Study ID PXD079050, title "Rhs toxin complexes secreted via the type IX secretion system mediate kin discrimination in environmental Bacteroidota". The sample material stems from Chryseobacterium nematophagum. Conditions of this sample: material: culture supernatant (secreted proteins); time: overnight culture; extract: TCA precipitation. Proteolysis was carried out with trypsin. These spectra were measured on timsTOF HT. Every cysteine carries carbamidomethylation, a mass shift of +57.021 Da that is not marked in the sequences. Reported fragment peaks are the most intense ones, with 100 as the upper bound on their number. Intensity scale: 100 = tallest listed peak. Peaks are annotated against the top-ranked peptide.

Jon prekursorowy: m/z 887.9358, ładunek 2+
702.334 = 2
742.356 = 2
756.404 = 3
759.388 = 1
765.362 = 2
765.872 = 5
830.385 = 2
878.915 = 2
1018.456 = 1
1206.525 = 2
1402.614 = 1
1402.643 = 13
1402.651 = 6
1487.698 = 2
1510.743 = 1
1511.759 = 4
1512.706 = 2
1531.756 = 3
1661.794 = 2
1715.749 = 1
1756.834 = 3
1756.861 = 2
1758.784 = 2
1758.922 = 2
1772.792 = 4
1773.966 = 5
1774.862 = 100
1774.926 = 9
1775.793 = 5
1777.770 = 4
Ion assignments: y7 830.39, y9 +TS 1018.46, y11 +GM 1206.53, y13 +PV 1402.64, y14 2+ +K 765.87, y15 +M 1661.79, y14-H2O 1512.71, parent-H2O 2+ 878.92, parent 1774.86
Best hit: IMKPVGMTSSFGSYNR
P(correct): 90%
Share of listed intensity explained: 66% | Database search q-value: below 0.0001 | Precursor neutral mass: 1773.857 Da | Order not shown by the fragments: P4-V5, G6-M7, T8-S9, S10-R16